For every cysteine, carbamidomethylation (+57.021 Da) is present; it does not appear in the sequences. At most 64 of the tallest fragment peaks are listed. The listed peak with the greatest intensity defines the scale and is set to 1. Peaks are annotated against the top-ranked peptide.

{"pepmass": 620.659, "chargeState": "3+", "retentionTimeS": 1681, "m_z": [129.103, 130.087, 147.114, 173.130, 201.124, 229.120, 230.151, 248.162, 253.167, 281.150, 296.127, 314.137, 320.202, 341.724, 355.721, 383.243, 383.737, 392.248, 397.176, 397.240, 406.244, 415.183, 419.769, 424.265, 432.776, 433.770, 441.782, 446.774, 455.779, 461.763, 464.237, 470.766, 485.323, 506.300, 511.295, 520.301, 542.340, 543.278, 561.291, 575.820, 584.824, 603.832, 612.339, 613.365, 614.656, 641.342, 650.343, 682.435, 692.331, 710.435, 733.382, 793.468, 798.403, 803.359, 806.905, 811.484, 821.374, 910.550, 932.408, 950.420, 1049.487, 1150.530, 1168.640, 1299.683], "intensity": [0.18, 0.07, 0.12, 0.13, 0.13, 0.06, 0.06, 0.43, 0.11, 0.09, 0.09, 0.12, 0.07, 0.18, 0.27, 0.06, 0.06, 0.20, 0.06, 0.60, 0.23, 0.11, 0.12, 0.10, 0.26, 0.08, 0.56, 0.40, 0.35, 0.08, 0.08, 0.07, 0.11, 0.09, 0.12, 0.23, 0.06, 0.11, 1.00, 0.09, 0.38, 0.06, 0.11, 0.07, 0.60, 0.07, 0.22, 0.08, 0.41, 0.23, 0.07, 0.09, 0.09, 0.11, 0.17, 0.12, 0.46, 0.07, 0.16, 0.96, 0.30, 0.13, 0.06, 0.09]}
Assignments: 147.11 -> y_1 +K, 248.16 -> y_2 +T, 464.24 -> y_4 +SE, 561.29 -> y_5 +P, 281.15 -> y_5^2, 692.33 -> y_6 +M, 821.37 -> y_7 +E, 950.42 -> y_8 +E, 1049.49 -> y_9 +V, 1150.53 -> y_10 +T, 485.32 -> b_4, 542.34 -> b_5 +G, 320.20 -> b_6^2 +P, 710.44 -> b_7 +A, 355.72 -> b_7^2, 811.48 -> b_8 +T, 406.24 -> b_8^2, 910.55 -> b_9 +V, 455.78 -> b_9^2, 520.30 -> b_10^2 +E, 1168.64 -> b_11 +E, 584.82 -> b_11^2, 1299.68 -> b_12 +M, 650.34 -> b_12^2, 806.91 -> b_15^2 +PSE, 129.10 -> y_1-H2O, 130.09 -> y_1-NH3, 230.15 -> y_2-H2O, 543.28 -> y_5-H2O, 803.36 -> y_7-H2O, 932.41 -> y_8-H2O, 253.17 -> b_2-NH3, 793.47 -> b_8-H2O, 397.24 -> b_8-H2O^2, 446.77 -> b_9-H2O^2, 511.30 -> b_10-H2O^2, 575.82 -> b_11-H2O^2, 641.34 -> b_12-H2O^2, 733.38 -> b_14-H2O^2, 682.44 -> a_7, 614.66 -> prec-H2O^3, 173.13 -> int TV-CO, 201.12 -> int TV, 229.12 -> int VE, 296.13 -> int PSE-H2O, 314.14 -> int PSE, 415.18 -> int PSET
Sequence: LRSKGPATVEEMPSETK (99%)
Modified residues: none; Chemical formula: C78H134N22O28S; Monoisotopic mass: 1858.9459 Da; Cleavages seen: 12 of 16; Precursor neutral mass: 1858.955 Da

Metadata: Species of origin: Homo sapiens. Peptides were generated by digestion with trypsin. The technique used to fragment the peptides was HCD.